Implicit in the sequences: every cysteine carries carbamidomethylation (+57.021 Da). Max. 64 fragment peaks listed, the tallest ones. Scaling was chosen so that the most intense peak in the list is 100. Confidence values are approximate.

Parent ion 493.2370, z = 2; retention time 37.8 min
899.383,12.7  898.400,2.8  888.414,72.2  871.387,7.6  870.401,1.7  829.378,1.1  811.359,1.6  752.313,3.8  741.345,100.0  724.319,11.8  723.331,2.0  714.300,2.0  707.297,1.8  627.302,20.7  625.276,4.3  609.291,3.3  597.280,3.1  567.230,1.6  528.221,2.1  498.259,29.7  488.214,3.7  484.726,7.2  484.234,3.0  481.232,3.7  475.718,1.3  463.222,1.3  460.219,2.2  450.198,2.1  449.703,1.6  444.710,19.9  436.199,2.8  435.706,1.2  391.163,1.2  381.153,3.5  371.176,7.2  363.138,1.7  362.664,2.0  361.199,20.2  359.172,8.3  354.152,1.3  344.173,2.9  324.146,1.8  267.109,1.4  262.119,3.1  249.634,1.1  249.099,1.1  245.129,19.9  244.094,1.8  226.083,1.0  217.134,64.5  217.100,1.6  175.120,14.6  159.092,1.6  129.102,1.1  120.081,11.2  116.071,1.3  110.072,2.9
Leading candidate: PFNEHWR (prob. 0.99)
Cleavages seen: 6 of 6; Protein match: Carbohydrate sulfotransferase 12 (CHST12, Q9NRB3); Protein's organism: Homo sapiens; Precursor neutral mass: 984.459 Da; Residues the ladder does not order: none
Matched peaks:
899.383,12.7[unknown]  898.400,2.8[unknown]  888.414,72.2[y6]  871.387,7.6[y6-NH3]  870.401,1.7[y6-H2O]  829.378,1.1[unknown]  811.359,1.6[b6]  752.313,3.8[unknown]  741.345,100.0[y5]  724.319,11.8[y5-NH3]  723.331,2.0[y5-H2O]  714.300,2.0[unknown]  707.297,1.8[unknown]  627.302,20.7[y4]  625.276,4.3[b5]  609.291,3.3[y4-H2O]  597.280,3.1[a5]  567.230,1.6[int. NEHW]  528.221,2.1[int. FNEH]  498.259,29.7[y3]  488.214,3.7[b4]  484.726,7.2[p-NH3²⁺]  484.234,3.0[p-H2O²⁺]  481.232,3.7[y3-NH3]  475.718,1.3[unknown]  463.222,1.3[unknown]  460.219,2.2[a4]  450.198,2.1[unknown]  449.703,1.6[unknown]  444.710,19.9[y6²⁺]  436.199,2.8[y6-NH3²⁺]  435.706,1.2[y6-H2O²⁺]  391.163,1.2[int. FNE]  381.153,3.5[int. NEH]  371.176,7.2[y5²⁺]  363.138,1.7[unknown]  362.664,2.0[y5-NH3²⁺]  361.199,20.2[y2]  359.172,8.3[b3]  354.152,1.3[unknown]  344.173,2.9[y2-NH3]  324.146,1.8[int. HW]  267.109,1.4[int. EH]  262.119,3.1[int. FN]  249.634,1.1[unknown]  249.099,1.1[int. EH-H2O]  245.129,19.9[b2]  244.094,1.8[int. NE]  226.083,1.0[int. NE-H2O]  217.134,64.5[a2]  217.100,1.6[unknown]  175.120,14.6[y1]  159.092,1.6[Imm-W]  129.102,1.1[unknown]  120.081,11.2[Imm-F]  116.071,1.3[unknown]  110.072,2.9[Imm-H]

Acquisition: Sample source (organism): Homo sapiens. MS2 fragmentation method: HCD.